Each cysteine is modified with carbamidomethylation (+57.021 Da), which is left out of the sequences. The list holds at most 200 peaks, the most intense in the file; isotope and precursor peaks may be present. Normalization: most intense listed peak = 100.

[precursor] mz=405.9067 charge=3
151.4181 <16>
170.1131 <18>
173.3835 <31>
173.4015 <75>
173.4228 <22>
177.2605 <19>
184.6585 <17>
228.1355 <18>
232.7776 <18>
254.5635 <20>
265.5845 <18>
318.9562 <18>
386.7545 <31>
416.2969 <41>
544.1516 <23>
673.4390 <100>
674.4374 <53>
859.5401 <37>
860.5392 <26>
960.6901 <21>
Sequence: LNESVGSILKR, 99%
Modified residues: none
Calculated mass: 1214.6983 Da
Precursor error: -0.0 ppm
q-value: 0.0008
From protein: Glutathione transport system permease protein GsiC (gsiC1, A0A0D8FXV7)
Taxon: Ferrimicrobium acidiphilum
Precursor neutral mass: 1214.698 Da
Residues whose order the peaks leave open: L1-N2, G6-I8, L9-R11
Assignments:
228.1355	b2
386.7545	y7^2+
416.2969	y3
673.4390	y6
674.4374	y6 M+1
859.5401	y8
860.5392	y8 M+1

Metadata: The biological material was derived from Ferrimicrobium acidiphilum DSM 19497. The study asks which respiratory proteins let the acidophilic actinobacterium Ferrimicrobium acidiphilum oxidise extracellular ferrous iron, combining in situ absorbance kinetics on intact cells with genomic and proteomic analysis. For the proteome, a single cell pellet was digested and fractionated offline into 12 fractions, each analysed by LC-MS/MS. Conditions of this sample: run type: fraction series; strain: DSM 19497; material: cells; fraction: basic reverse phase fraction 01. The enzyme used for digestion was trypsin. Which instrument and fragmentation? Orbitrap Fusion and HCD.